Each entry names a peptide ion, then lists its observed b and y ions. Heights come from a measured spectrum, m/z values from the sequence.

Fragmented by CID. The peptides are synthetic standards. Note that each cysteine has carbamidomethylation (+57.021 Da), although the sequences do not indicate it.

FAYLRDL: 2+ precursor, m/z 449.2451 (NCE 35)
[219.113,360] [b2];
[247.129,20] [y2];
[340.192,130] [y5^2];
[375.711,20] [y6^2];
[382.176,120] [b3];
[383.698,60] [b6^2];
[403.230,120] [y3];
[495.260,30] [b4];
[516.314,260] [y4];
[651.361,30] [b5];
[679.377,1000] [y5];
[750.414,80] [y6];
[766.388,30] [b6]

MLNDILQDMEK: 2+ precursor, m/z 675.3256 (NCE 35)
[245.132,130] [b2];
[276.155,40] [y2];
[359.175,60] [b3];
[407.196,80] [y3];
[474.202,220] [b4];
[522.223,310] [y4];
[553.263,120] [y9^2];
[587.286,280] [b5];
[609.805,80] [y10^2];
[650.281,460] [y5];
[700.370,120] [b6];
[763.365,1000] [y6];
[828.428,90] [b7];
[876.450,250] [y7];
[943.455,60] [b8];
[991.477,210] [y8];
[1074.496,40] [b9];
[1105.519,690] [y9];
[1203.538,80] [b10];
[1218.604,40] [y10]

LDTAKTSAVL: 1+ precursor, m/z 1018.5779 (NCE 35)
[401.203,20] [b4];
[529.298,60] [b5];
[618.382,40] [y6];
[630.346,110] [b6];
[689.419,20] [y7];
[717.378,70] [b7];
[788.415,320] [b8];
[790.467,140] [y8];
[887.483,1000] [b9];
[905.494,10] [y9]

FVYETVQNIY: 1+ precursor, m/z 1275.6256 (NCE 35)
[537.267,20] [y4];
[539.250,20] [b4];
[640.298,20] [b5];
[739.366,60] [b6];
[866.425,10] [y7];
[867.425,50] [b7];
[981.468,110] [b8];
[1029.489,20] [y8];
[1094.552,1000] [b9]